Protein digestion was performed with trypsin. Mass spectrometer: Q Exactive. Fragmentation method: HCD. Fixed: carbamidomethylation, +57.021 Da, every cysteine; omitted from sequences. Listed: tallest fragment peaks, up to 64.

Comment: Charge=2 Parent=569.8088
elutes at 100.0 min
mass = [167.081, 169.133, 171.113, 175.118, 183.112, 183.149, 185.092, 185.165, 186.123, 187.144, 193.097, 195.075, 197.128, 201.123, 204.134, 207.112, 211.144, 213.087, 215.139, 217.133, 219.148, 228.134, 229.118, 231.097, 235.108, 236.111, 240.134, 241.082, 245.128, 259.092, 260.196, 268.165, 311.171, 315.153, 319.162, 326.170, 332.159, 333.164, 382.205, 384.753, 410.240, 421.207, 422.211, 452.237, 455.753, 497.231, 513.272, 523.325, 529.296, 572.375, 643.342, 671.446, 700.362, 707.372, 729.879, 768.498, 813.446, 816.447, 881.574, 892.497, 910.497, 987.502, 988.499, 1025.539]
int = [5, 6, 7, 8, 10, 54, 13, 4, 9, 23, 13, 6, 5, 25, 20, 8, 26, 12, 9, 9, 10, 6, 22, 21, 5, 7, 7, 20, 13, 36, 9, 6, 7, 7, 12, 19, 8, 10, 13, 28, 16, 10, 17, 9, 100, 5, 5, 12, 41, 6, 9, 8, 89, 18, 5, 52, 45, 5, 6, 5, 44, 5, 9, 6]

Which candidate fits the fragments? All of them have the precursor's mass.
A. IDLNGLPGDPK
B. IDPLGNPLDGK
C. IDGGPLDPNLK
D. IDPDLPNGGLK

Candidate B, IDPLGNPLDGK.

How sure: high
Ions assigned: 171.11 internal LG | 183.15 internal PL-CO | 185.09 internal DP-CO | 186.12 y2-H2O | 201.12 a2 | 204.13 y2 | 211.14 internal PL | 213.09 internal DP | 229.12 b2 | 268.17 internal PLG | 319.16 y3 | 326.17 b3 | 455.75 y9++ | 513.27 y10++ | 529.30 y5 | 643.34 y6 | 700.36 y7 | 707.37 b7 | 813.45 y8 | 892.50 y9-H2O | 910.50 y9 | 1025.54 y10